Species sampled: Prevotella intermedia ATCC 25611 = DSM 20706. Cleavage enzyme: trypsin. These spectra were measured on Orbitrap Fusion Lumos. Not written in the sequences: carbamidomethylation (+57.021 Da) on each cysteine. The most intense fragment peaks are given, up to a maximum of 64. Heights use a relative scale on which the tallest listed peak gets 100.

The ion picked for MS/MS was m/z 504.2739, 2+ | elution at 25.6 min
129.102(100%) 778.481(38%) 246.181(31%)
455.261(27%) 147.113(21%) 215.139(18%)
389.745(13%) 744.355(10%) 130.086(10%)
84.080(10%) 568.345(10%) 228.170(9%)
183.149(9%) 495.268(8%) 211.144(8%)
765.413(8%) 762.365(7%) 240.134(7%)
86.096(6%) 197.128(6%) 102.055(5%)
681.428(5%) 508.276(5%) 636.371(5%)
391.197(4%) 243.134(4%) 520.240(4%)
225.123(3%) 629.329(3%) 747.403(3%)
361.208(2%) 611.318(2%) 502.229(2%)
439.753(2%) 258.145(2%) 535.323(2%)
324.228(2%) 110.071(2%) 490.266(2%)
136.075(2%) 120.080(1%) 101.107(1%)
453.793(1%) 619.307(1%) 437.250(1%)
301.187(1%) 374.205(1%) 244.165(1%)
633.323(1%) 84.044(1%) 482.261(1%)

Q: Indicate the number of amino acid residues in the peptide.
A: Its length is 8 residues.

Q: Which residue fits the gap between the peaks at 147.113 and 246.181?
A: Measured gap 99.068 versus residue mass 99.068: a match to valine (V).

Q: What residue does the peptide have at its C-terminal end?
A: Lysine (K)

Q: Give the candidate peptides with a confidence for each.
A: ELEKFDVK, 99%

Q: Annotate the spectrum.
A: 147.11 = y1; 246.18 = y2; 361.21 = y3; 508.28 = y4; 636.37 = y5; 765.41 = y6; 439.75 = y7(2+); 243.13 = b2; 762.37 = b6; 129.10 = y1-H2O; 130.09 = y1-NH3; 490.27 = y4-H2O; 747.40 = y6-H2O; 374.21 = y6-H2O(2+); 225.12 = b2-H2O; 482.26 = b4-H2O; 629.33 = b5-H2O; 744.36 = b6-H2O; 102.06 = a1; 215.14 = a2; 495.27 = precursor-H2O(2+); 391.20 = int KFD; 520.24 = int EKFD; 84.04 = immonium E-H2O; 84.08 = immonium K-NH3; 86.10 = immonium L/I; 101.11 = immonium K; 120.08 = immonium F
Probable second peptide in the scan: VKPLLPGGPK/2 at m/z 503.33, with 228.17 = b2; 244.17 = y2; 301.19 = y3; 455.26 = y5; 568.35 = y6; 681.43 = y7; 778.48 = y8